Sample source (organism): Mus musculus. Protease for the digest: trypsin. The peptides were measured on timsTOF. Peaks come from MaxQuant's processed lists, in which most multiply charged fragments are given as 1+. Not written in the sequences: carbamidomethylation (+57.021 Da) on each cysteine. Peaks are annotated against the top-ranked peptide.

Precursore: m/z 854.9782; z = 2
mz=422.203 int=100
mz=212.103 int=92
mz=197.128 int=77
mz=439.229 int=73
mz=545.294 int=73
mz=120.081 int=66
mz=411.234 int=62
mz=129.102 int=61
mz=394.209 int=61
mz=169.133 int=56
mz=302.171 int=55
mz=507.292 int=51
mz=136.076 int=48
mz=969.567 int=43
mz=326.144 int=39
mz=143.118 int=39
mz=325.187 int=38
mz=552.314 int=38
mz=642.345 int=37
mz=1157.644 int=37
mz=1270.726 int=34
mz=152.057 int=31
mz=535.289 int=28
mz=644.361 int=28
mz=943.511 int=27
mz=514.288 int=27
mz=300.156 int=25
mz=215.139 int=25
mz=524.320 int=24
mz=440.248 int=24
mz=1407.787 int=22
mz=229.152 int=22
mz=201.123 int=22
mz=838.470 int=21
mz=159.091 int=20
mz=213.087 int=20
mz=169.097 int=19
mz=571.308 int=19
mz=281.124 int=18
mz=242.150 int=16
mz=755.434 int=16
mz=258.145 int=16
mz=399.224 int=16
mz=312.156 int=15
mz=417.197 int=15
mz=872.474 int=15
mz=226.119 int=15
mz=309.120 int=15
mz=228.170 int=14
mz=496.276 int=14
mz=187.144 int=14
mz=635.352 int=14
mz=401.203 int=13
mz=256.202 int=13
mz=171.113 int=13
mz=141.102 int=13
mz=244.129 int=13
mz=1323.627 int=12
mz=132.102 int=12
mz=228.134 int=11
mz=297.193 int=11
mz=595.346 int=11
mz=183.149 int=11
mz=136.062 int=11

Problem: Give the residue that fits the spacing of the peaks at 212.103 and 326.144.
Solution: For a gap of 114.041, the match is asparagine (N), with residue mass 114.043.

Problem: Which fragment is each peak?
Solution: 302.171 (y3 +PVS), 417.197 (y4 +D), 545.294 (y5 +K), 644.361 (y6 +V), 872.474 (y8 +DI), 943.511 (y9 +A), 1157.644 (y11 +TL), 1270.726 (y12 +I), 212.103 (b3 +GGP), 326.144 (b4 +N), 439.229 (b5 +I), 552.314 (b6 +I), 1407.787 (b14), 309.120 (b4-NH3), 422.203 (b5-NH3), 535.289 (b6-NH3), 635.352 (b7-H2O), 411.234 (a5), 524.320 (a6), 300.156 (int LAD), 312.156 (int DPV), 325.187 (int PNI), 399.224 (int ADIV), 401.203 (int TLAD), 440.248 (int VKDP)

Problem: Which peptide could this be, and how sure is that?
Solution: GGPNIITLADIVKDPVS - 0.99